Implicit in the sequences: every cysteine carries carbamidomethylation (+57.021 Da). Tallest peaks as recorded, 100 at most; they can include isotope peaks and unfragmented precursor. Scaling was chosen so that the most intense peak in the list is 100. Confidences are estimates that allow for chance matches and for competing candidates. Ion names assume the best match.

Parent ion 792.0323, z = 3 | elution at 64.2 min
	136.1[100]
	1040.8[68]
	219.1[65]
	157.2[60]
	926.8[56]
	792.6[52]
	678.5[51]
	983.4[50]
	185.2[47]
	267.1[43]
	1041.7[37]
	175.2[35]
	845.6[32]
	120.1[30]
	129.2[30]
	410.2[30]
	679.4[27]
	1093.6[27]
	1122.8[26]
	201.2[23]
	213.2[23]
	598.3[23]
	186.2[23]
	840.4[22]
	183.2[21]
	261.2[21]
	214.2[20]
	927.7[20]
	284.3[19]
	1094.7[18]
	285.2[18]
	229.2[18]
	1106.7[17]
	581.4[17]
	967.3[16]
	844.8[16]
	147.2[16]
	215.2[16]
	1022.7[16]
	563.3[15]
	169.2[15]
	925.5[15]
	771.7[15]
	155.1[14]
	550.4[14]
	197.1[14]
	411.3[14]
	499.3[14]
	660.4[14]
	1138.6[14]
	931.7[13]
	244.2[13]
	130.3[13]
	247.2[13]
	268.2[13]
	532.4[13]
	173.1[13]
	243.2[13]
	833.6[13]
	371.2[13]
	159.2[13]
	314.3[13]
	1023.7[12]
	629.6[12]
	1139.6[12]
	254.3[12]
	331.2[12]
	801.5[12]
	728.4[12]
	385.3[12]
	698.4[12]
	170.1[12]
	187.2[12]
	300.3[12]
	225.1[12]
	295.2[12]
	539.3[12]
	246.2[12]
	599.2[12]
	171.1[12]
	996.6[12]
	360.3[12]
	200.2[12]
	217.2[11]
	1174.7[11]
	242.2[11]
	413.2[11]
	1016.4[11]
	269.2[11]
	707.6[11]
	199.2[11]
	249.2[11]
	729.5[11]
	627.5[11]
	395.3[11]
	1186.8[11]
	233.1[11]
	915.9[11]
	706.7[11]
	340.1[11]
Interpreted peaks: 175.2: y1; 598.3: y4; 840.4: y6; 996.6: y8; 1093.6: y9; 771.7: y12 2+; 926.8: y14 2+; 983.4: y15 2+; 1040.8: y16 2+; 295.2: b2; 410.2: b3; 157.2: y1-H2O; 267.1: a2; 120.1: immonium F; 136.1: immonium Y; 599.2: y4 13C; 1094.7: y9 13C
Match: YMDLYFERYPGVLEYMER - firm, 99%
Error: -2.5 ppm; Backbone bonds with an ion: 9 of 17; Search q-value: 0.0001; Protein match: DNA polymerase I (polA, P00582); Protein positions: 787-804; Protein's organism: Escherichia coli; Precursor neutral mass: 2373.075 Da

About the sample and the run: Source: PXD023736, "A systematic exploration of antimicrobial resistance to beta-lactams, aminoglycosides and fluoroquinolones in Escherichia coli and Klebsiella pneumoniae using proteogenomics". Organism: Escherichia coli. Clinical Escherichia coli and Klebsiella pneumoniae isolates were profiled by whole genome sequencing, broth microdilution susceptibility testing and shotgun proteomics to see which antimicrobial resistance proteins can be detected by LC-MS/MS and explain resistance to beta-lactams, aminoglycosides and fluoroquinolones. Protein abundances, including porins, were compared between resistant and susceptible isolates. Conditions of this sample: material: cell pellet; medium: Mueller-Hinton II broth; time: overnight culture. The protease here was trypsin. Which instrument and fragmentation? Orbitrap Fusion Lumos and HCD. Expect fragment mass errors of up to 0.5 m/z.